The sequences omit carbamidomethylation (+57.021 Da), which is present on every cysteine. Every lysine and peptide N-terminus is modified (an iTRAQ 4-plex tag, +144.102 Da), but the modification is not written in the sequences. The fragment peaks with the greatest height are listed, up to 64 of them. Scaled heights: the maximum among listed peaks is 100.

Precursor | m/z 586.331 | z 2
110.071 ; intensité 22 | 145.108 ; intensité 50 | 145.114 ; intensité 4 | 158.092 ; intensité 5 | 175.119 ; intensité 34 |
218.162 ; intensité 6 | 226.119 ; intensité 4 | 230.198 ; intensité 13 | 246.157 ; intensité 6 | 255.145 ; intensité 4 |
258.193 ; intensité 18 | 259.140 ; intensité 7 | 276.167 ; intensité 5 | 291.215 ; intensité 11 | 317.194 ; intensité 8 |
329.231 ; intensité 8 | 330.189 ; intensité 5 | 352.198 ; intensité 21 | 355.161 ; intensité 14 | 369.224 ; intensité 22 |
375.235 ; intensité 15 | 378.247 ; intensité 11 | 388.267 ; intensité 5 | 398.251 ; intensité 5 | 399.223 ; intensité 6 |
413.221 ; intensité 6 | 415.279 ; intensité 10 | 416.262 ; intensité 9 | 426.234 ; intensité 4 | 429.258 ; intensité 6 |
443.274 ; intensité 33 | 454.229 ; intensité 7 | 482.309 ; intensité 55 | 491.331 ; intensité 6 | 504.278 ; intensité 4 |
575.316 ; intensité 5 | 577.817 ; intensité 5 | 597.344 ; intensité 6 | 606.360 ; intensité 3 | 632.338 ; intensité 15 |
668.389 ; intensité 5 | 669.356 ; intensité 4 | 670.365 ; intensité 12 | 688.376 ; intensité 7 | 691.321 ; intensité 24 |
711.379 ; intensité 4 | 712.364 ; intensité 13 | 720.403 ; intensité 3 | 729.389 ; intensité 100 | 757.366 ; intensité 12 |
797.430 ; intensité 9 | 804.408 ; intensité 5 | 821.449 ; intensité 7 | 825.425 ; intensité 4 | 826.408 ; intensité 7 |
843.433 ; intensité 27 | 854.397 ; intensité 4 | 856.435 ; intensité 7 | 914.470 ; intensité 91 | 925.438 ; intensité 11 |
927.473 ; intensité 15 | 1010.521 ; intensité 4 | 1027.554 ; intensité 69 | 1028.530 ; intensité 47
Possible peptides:
1. IANPGAEVTR (prob. 99%)
Modified residues: only the fixed ones
Elemental formula: C47[13C]3H86N15[15N]O16
Matched intensity: 53%
Protein match: T-complex protein 1 subunit zeta-2 (Cct6b, Q61390)
Position in protein: 6-15
Protein's organism: Mus musculus
Observed mass: 1170.647 Da
Order not fixed by the main ion series: none
Fragment assignments: cleaved tag at 145.11, y1-NH3 at 158.09, y1 at 175.12, internal-PGA at 226.12, a1 at 230.20, b1 at 258.19, y2-NH3 at 259.14, y2 at 276.17, b2 at 329.23, internal-PGAE at 355.16, y3 at 375.24, a3 at 415.28, b3 at 443.27, internal-PGAEV at 454.23, y4 at 504.28, y5 at 575.32, p-NH3^2+ at 577.82, b5 at 597.34, y6 at 632.34, b6 at 668.39, y7-H2O at 711.38, y7-NH3 at 712.36, y7 at 729.39, b7 at 797.43, y8-H2O at 825.43, y8-NH3 at 826.41, y8 at 843.43, y9 at 914.47

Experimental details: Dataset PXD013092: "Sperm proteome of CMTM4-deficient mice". The specimen is from Mus musculus. enzyme=trypsin. The data come from Q Exactive.